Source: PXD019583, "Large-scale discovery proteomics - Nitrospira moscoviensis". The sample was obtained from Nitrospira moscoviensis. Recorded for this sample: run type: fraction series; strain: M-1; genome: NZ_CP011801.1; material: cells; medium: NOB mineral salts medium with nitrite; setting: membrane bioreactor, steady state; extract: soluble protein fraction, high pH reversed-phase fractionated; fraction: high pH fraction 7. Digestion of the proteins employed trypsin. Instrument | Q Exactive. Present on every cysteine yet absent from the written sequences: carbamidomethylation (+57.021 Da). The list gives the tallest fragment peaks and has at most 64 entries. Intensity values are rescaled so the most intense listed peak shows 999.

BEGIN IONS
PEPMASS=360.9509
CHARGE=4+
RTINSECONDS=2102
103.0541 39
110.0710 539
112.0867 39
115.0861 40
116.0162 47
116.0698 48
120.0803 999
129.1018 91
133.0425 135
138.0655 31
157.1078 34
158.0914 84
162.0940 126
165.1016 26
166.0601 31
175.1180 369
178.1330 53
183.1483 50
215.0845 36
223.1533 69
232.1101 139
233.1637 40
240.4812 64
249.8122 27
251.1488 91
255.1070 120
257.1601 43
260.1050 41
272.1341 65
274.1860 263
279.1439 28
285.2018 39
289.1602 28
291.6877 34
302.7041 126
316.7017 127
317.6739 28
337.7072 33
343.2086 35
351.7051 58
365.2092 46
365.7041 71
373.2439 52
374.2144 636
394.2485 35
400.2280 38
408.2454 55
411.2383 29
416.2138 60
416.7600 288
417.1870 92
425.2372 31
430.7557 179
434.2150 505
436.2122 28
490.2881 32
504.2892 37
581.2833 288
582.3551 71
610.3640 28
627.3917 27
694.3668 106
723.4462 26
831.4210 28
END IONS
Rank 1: DRKPIHLFCVR, high, 99%
PTMs: only the fixed ones
Formula: C64H105N21O15S
Calculated mass: 1439.7820 Da
Share of listed intensity explained: 73%
Bonds covered: 8 of 10
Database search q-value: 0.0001
Protein match: Uncharacterized protein (NITMOv2_4347, A0A0K2GID2)
Protein positions: 78-88
Organism: Nitrospira moscoviensis
Annotation:
y_1	175.1180
y_2	274.1860
y_3	434.2150
y_4	581.2833
y_5	694.3668
y_6	831.4210
y_6(2+)	416.2138
b_2	272.1341
b_3	400.2280
b_5	610.3640
b_6(2+)	374.2144
b_6(3+)	249.8122
b_7(2+)	430.7557
b_8(2+)	504.2892
y_1-H2O	157.1078
y_1-NH3	158.0914
y_2-NH3	257.1601
y_3-NH3	417.1870
b_2-NH3	255.1070
b_6-H2O(2+)	365.2092
b_6-NH3(2+)	365.7041
int(IH-CO)	223.1533
int(CV-CO)	232.1101
int(IH)	251.1488
int(CV)	260.1050
int(RK)	285.2018
immonium H	110.0710
immonium R-NH3	112.0867
immonium F	120.0803
immonium C(cam)	133.0425